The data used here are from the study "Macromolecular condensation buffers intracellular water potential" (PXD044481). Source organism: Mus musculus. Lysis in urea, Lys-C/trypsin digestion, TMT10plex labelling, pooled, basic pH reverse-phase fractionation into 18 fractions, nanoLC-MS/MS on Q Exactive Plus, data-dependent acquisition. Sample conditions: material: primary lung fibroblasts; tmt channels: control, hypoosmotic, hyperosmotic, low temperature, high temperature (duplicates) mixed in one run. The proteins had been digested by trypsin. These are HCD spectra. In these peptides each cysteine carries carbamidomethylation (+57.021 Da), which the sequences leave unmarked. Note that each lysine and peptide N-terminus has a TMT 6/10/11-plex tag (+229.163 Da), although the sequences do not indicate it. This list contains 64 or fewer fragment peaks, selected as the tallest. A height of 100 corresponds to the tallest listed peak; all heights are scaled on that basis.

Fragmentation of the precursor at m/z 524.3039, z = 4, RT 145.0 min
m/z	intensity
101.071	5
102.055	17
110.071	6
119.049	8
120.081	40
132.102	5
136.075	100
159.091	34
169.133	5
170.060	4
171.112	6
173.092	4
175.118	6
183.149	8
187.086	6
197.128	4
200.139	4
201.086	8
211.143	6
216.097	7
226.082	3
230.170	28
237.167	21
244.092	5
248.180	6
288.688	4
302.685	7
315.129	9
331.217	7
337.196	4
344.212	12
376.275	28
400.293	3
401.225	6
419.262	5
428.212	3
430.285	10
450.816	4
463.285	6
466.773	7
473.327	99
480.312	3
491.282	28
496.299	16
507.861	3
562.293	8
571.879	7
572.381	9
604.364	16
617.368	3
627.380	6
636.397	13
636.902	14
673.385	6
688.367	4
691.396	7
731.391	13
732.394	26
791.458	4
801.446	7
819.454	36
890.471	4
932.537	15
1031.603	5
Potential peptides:
1) NFISQIVAENLYPK: 0.99
Modifications: only the fixed ones; Chemical formula: C92[13C]8H158N20[15N]2O26; Intensity explained: 66%; Cleavages seen: 10 of 13; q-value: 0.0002; Organism: Mus musculus; Precursor neutral mass: 2093.186 Da; Order taken from the database: A8-L11
Peak assignments:
376.275	y1+
473.327	y2+
237.167	y2++
636.397	y3+
344.212	b1+
491.282	b2+
604.364	b3+
691.396	b4+
819.454	b5+
932.537	b6+
1031.603	b7+
673.385	b4-H2O+
801.446	b5-H2O+
463.285	a2+
791.458	a5+
171.112	int(VA)
173.092	int(AE-CO)
201.086	int(AE)
216.097	int(SQ)
226.082	int(EN-H2O)
244.092	int(EN)
315.129	int(AEN)
428.212	int(AENL)
101.071	Q immonium
102.055	E immonium
120.081	F immonium
136.075	Y immonium
230.170	intact tag